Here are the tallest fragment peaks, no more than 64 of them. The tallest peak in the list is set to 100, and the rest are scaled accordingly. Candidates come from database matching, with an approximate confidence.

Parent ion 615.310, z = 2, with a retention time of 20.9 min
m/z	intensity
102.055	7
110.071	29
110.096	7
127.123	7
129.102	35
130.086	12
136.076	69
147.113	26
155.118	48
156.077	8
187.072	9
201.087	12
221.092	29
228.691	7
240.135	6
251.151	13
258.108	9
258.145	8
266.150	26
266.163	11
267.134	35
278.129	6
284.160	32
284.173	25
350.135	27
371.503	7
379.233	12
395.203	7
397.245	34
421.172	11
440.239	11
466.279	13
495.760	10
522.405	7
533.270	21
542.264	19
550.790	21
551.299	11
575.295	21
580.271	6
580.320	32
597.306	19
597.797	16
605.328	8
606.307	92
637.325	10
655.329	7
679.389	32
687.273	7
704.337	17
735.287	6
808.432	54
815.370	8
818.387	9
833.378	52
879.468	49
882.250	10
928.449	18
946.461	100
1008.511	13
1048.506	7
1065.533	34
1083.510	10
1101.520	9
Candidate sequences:
1) [Delta:H(2)C(2)]-EKLEEYQHK, moderate, 80%
Ions assigned: [(102.055, "Imm-E"), (110.071, "Imm-H"), (129.102, "y1-H2O"), (130.086, "y1-NH3"), (136.076, "Imm-Y"), (147.113, "y1"), (266.150, "b2-H2O"), (266.163, "y2-H2O"), (267.134, "b2-NH3"), (284.160, "b2"), (284.173, "y2"), (379.233, "b3-H2O"), (395.203, "y3-NH3"), (397.245, "b3"), (421.172, "internal EYQ"), (542.264, "b8²⁺"), (575.295, "y4"), (606.307, "prec-H2O²⁺"), (637.325, "b5-H2O"), (655.329, "b5"), (704.337, "y5"), (815.370, "y6-H2O"), (818.387, "b6"), (833.378, "y6"), (928.449, "b7-H2O"), (1083.510, "b8")]

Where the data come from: Source species: Prevotella intermedia ATCC 25611 = DSM 20706. Conditions of this sample: strain: ATCC 25611. Cleaved with trypsin. The instrument used was Orbitrap Fusion Lumos.